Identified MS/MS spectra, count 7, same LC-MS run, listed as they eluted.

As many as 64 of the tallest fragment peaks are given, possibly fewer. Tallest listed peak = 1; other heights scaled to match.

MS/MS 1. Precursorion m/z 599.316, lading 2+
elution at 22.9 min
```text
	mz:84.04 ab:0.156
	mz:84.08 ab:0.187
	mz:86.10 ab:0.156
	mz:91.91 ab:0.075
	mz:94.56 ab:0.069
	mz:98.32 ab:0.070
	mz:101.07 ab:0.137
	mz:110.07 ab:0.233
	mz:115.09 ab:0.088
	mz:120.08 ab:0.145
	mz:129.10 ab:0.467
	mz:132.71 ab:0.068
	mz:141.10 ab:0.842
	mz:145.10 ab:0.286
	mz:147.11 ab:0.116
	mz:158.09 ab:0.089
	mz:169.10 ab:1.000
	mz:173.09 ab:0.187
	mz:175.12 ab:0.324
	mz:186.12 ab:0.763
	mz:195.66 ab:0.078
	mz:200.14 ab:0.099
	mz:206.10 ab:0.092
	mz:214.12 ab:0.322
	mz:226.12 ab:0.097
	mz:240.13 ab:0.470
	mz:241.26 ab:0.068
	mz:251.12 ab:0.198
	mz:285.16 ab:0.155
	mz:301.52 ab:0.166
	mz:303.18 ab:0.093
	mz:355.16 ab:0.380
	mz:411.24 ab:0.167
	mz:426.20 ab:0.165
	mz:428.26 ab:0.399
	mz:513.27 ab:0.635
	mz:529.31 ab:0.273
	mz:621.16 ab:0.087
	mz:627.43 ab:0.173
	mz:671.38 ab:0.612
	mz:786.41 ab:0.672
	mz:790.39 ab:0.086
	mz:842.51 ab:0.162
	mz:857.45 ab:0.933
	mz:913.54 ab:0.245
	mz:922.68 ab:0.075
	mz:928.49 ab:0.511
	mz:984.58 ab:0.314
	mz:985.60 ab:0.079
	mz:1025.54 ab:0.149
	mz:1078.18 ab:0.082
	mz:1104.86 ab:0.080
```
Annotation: [(175.12, "y1 +R"), (428.26, "y4 +PGV"), (529.31, "y5 +T"), (671.38, "y7 +AA"), (786.41, "y8 +D"), (857.45, "y9 +A"), (928.49, "y10 +A"), (1025.54, "y11 +P"), (513.27, "y11++"), (173.09, "b2 +TA"), (158.09, "y1-NH3"), (411.24, "y4-NH3"), (145.10, "a2"), (240.13, "internal APA"), (355.16, "internal PAAD"), (426.20, "internal PAADA")]
Candidate: TAPAADAATPGVR [99%]

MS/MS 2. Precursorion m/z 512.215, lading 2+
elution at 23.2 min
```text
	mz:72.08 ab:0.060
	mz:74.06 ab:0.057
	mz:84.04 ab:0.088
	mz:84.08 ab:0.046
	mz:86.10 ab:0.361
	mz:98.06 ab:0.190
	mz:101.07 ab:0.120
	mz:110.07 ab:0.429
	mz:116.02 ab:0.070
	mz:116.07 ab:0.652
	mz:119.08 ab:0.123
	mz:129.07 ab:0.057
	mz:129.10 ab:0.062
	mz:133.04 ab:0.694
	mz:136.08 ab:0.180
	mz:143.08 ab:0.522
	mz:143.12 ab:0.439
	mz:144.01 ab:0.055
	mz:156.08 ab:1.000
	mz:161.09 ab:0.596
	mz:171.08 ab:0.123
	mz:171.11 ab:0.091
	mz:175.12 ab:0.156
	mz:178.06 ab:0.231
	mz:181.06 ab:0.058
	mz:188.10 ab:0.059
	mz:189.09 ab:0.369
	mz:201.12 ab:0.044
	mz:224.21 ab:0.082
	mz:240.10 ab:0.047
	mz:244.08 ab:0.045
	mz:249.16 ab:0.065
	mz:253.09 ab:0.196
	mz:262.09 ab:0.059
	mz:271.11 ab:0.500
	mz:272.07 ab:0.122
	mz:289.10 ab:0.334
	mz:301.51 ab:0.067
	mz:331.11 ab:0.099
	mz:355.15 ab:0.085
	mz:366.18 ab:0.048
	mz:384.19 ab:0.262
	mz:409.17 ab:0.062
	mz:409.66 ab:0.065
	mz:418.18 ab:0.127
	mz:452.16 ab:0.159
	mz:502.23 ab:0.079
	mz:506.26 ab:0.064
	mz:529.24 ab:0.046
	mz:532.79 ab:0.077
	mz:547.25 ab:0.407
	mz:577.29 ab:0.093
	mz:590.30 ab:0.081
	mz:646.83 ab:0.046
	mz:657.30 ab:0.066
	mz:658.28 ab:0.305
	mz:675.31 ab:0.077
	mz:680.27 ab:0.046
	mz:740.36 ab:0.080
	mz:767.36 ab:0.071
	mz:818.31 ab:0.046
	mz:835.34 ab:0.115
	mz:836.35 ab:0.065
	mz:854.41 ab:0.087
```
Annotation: [(156.08, "y1 +H"), (271.11, "y2 +D"), (384.19, "y3 +L"), (547.25, "y4 +Y"), (675.31, "y5 +Q"), (835.34, "y6 +C(+57.02)"), (418.18, "y6++"), (189.09, "b2 +ST"), (253.09, "y2-H2O"), (366.18, "y3-H2O"), (529.24, "y4-H2O"), (657.30, "y5-H2O"), (658.28, "y5-NH3"), (818.31, "y6-NH3"), (409.17, "y6-H2O++"), (409.66, "y6-NH3++"), (171.08, "b2-H2O"), (331.11, "b3-H2O"), (161.09, "a2"), (244.08, "internal TC(+57.02)-H2O"), (262.09, "internal TC(+57.02)"), (289.10, "internal C(+57.02)Q"), (452.16, "internal C(+57.02)QY"), (74.06, "imm(T)"), (84.04, "imm(Q-NH3)"), (86.10, "imm(L/I)"), (101.07, "imm(Q)"), (110.07, "imm(H)"), (133.04, "imm(C(cam))"), (136.08, "imm(Y)")]
Candidate: STC(+57.02)QYLDH [99%]

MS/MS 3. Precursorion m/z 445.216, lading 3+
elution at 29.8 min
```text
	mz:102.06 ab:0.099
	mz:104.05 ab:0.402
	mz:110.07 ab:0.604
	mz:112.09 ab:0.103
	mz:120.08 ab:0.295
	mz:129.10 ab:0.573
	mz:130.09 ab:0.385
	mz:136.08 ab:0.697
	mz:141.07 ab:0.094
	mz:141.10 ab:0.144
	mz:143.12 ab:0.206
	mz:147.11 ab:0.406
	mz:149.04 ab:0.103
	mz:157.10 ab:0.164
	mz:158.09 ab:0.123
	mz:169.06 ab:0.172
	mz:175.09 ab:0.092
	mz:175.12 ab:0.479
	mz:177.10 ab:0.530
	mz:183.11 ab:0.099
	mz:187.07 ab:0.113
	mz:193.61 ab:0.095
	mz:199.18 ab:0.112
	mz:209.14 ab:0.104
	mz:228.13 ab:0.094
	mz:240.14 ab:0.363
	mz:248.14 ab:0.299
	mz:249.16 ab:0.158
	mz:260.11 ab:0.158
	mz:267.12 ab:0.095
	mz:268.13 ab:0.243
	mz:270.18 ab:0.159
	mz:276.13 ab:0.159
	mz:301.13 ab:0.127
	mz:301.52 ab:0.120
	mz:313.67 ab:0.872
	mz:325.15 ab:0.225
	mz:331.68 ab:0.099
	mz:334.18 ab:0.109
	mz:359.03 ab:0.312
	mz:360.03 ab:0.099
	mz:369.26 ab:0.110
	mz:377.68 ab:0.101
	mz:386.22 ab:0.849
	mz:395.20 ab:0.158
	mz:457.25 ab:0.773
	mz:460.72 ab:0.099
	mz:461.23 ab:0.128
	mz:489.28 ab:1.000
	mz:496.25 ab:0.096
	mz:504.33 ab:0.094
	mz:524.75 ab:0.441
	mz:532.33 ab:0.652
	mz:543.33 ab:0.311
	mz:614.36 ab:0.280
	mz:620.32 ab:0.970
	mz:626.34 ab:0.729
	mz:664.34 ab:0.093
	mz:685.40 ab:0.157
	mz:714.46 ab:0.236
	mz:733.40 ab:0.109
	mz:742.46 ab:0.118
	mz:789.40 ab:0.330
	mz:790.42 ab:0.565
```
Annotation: [(175.12, "y1 +R"), (489.28, "y5"), (626.34, "y6 +H"), (313.67, "y6++"), (789.40, "y7 +Y"), (395.20, "y7++"), (460.72, "y8++ +M"), (496.25, "y9++ +A"), (524.75, "y10++ +G"), (187.07, "b2 +EG"), (158.09, "y1-NH3"), (169.06, "b2-H2O"), (268.13, "b3-H2O"), (325.15, "b4-H2O"), (102.06, "a1"), (228.13, "internal VGA"), (260.11, "internal GAM"), (104.05, "imm(M)"), (110.07, "imm(H)"), (112.09, "imm(R-NH3)"), (136.08, "imm(Y)")]
Candidate: EGVGAMYHGSIGR [99%]
Another precursor seems to contribute: VGLYAPGGR, 2+, precursor 445.25. Ions: b2 157.10, b3 270.18, y4 386.22, y5 457.25, y6 620.32, y7 733.40, y8 790.42

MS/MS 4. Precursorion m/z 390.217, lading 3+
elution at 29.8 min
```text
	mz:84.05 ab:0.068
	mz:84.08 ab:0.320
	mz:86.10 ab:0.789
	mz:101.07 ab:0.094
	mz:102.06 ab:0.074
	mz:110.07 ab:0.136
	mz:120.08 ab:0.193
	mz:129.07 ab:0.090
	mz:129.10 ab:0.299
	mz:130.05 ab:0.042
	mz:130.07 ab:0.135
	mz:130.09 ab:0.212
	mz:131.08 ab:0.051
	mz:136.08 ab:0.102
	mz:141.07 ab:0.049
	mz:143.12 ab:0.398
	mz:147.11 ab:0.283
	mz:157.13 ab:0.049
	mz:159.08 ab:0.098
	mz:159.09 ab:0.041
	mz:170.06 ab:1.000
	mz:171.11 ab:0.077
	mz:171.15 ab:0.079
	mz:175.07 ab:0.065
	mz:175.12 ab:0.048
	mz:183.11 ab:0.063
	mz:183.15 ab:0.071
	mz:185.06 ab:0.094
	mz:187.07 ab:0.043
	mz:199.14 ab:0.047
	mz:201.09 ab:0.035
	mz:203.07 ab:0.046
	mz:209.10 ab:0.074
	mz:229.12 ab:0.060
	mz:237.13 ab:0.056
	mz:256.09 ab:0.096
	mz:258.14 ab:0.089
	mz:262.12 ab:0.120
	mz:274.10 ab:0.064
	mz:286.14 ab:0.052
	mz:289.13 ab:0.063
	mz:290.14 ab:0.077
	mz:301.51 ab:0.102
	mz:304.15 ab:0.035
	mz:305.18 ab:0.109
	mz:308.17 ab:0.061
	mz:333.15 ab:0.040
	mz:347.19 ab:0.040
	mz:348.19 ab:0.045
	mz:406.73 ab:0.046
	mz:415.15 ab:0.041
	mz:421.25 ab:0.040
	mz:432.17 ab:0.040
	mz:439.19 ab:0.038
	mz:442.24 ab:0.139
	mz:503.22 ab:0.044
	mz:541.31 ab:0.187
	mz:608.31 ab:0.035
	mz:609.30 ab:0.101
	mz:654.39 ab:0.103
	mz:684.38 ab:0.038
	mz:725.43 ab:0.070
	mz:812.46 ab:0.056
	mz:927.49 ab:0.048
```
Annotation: [(147.11, "y1 +K"), (305.18, "y3 +AS"), (442.24, "y4 +H"), (541.31, "y5 +V"), (654.39, "y6 +I"), (725.43, "y7 +A"), (812.46, "y8 +S"), (406.73, "y8++"), (927.49, "y9 +D"), (129.07, "b2 +AG"), (129.10, "y1-H2O"), (130.09, "y1-NH3"), (101.07, "a2"), (256.09, "internal DSA-H2O"), (274.10, "internal DSA"), (286.14, "internal GLD"), (308.17, "internal VHA"), (421.25, "internal AIVH"), (84.08, "imm(K-NH3)"), (86.10, "imm(L/I)"), (110.07, "imm(H)")]
Candidate: AGLDSAIVHASK [99%]

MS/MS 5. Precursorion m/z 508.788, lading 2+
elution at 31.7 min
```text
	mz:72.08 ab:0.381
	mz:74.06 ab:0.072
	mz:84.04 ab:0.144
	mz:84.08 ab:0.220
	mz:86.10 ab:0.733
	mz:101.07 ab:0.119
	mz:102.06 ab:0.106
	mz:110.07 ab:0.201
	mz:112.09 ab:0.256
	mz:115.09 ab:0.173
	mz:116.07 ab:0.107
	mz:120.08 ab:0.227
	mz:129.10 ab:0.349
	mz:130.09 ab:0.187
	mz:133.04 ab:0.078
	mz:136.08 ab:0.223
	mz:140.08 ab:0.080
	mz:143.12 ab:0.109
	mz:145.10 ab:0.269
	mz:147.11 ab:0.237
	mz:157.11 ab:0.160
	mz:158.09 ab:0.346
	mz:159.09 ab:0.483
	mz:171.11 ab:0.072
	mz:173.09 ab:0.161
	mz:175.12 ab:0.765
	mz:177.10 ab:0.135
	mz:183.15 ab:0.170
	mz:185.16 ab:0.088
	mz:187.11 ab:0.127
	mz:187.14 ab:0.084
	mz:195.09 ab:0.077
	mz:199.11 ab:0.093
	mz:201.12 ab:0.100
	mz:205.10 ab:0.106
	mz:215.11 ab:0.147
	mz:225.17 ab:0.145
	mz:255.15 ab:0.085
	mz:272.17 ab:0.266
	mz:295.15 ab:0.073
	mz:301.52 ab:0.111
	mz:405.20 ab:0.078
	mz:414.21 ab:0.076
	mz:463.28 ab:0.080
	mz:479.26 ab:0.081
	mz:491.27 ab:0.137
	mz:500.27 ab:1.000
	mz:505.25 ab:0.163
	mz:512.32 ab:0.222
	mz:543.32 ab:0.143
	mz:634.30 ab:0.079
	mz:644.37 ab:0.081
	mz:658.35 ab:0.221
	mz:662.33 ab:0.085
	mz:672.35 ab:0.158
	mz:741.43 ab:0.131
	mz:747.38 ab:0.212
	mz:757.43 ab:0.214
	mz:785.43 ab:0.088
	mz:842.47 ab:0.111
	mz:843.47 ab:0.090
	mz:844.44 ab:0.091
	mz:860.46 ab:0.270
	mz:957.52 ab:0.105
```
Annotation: [(175.12, "y1 +R"), (505.25, "y4 +C(+57.02)LG"), (634.30, "y5 +E"), (747.38, "y6 +L"), (860.46, "y7 +L"), (512.32, "b4"), (672.35, "b5 +C(+57.02)"), (785.43, "b6 +L"), (157.11, "y1-H2O"), (158.09, "y1-NH3"), (215.11, "y2-NH3"), (500.27, "precursor-NH3++"), (84.04, "imm(E-H2O)"), (86.10, "imm(L/I)"), (102.06, "imm(E)"), (112.09, "imm(R-NH3)"), (133.04, "imm(C(cam))")]
Candidate: RLLEC(+57.02)LGR [99%]

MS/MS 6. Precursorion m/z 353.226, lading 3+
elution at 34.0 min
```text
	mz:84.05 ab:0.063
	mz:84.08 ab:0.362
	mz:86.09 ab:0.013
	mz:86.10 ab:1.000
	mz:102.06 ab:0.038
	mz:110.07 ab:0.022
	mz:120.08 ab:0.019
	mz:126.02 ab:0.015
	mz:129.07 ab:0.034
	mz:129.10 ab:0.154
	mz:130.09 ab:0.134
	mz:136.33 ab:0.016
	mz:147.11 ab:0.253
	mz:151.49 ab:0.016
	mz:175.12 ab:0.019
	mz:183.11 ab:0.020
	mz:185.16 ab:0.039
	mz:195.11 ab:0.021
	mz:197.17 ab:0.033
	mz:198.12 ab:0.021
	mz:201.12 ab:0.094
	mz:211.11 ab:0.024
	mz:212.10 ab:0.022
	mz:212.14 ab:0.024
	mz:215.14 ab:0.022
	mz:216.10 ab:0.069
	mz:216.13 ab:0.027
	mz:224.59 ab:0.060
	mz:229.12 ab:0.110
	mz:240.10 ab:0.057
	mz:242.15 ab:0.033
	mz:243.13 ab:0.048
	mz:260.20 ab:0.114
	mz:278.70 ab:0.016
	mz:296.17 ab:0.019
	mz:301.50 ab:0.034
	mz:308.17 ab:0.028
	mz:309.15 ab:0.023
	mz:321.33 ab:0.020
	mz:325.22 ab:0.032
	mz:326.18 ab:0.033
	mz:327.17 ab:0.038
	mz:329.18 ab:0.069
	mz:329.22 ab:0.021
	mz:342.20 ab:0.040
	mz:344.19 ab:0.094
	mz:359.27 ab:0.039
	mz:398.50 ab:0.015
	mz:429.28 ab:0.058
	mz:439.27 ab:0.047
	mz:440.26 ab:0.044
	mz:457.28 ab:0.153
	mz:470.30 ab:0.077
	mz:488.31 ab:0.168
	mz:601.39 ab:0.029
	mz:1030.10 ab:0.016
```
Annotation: [(147.11, "y1 +K"), (260.20, "y2 +I"), (359.27, "y3 +V"), (488.31, "y4 +E"), (601.39, "y5 +I"), (216.13, "b2 +KS"), (344.19, "b3 +Q"), (457.28, "b4 +L"), (129.10, "y1-H2O"), (130.09, "y1-NH3"), (470.30, "y4-H2O"), (198.12, "b2-H2O"), (326.18, "b3-H2O"), (327.17, "b3-NH3"), (439.27, "b4-H2O"), (429.28, "a4"), (201.12, "internal EV-CO"), (211.11, "internal EV-H2O"), (216.10, "internal SQ"), (229.12, "internal EV"), (242.15, "internal QL"), (243.13, "internal IE"), (329.18, "internal SQL"), (342.20, "internal IEV"), (84.05, "imm(E-H2O)"), (84.08, "imm(K-NH3)"), (86.10, "imm(L/I)"), (102.06, "imm(E)")]
Candidate: KSQLIEVIK [99%]

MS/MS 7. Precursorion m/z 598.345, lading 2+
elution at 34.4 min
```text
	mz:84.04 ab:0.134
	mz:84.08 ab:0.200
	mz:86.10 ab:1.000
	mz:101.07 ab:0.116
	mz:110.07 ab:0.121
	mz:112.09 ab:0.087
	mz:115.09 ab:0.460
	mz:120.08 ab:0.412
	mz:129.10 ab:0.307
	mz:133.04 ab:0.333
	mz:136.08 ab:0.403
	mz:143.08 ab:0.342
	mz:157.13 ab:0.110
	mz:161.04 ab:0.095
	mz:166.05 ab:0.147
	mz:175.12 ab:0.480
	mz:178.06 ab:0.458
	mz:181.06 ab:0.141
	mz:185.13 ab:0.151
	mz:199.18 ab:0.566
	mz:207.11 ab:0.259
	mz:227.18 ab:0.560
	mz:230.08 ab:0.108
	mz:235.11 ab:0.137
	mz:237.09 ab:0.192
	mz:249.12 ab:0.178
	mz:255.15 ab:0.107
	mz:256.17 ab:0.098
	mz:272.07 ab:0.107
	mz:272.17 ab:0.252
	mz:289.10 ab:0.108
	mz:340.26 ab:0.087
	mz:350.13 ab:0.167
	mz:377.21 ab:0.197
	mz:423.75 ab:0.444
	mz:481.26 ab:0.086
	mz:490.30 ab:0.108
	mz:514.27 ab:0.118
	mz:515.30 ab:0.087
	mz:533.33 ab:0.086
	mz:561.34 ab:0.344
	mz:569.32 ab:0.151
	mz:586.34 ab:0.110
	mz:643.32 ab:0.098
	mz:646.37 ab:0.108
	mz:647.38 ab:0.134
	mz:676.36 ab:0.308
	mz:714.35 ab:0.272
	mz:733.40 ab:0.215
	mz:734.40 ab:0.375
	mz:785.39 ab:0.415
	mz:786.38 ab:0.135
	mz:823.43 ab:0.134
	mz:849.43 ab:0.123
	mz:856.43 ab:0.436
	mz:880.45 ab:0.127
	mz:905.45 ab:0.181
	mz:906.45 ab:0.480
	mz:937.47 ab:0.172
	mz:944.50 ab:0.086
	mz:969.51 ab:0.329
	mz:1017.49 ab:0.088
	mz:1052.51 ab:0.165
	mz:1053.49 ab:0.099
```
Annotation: [(175.12, "y1 +R"), (272.17, "y2 +P"), (514.27, "y4 +NQ"), (643.32, "y5 +E"), (714.35, "y6 +A"), (785.39, "y7 +A"), (856.43, "y8 +A"), (969.51, "y9 +L"), (227.18, "b2 +IL"), (340.26, "b3 +L"), (255.15, "y2-NH3"), (199.18, "a2"), (256.17, "internal LAA"), (84.04, "imm(E-H2O)"), (86.10, "imm(L/I)"), (101.07, "imm(Q)"), (112.09, "imm(R-NH3)")]
Candidate: ILLAAAENQPR [99%]
Another precursor seems to contribute: AADGGFDAITTR, 2+, precursor 597.79. Ions: b2 143.08, y3 377.21, y4 490.30, y5 561.34, y6 676.36, y7 823.43, y8 880.45, y9 937.47, y10 1052.51

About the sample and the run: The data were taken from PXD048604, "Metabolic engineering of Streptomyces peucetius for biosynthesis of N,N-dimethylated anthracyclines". The sample was sourced from Streptomyces peucetius subsp. caesius. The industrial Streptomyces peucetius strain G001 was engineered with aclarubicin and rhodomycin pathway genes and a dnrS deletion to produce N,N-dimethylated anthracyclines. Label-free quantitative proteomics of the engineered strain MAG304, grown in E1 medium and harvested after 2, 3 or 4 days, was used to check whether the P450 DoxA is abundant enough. Proteins were subjected to digestion with trypsin. Spectra were recorded on Q Exactive HF using HCD fragmentation.